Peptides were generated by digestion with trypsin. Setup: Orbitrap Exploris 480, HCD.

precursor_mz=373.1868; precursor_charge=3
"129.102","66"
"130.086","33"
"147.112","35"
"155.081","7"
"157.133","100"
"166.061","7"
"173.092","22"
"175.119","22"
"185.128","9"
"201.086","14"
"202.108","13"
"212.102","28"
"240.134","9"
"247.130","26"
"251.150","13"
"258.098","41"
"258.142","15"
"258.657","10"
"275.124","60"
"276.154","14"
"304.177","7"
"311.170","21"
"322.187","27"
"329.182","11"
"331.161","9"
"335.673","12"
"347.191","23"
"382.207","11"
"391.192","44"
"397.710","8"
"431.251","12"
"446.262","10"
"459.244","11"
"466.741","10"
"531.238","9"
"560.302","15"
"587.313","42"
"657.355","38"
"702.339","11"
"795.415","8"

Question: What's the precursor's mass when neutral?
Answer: It comes to 1116.539 Da, via (m/z − 1.00728) × 3.

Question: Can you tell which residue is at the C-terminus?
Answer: R (arginine).

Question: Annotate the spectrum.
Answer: {"175.119": "y1", "391.192": "y3", "587.313": "y5", "702.339": "y6", "201.086": "b2", "531.238": "b5", "173.092": "a2"}

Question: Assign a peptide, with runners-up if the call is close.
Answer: AESKDPVSER (99%)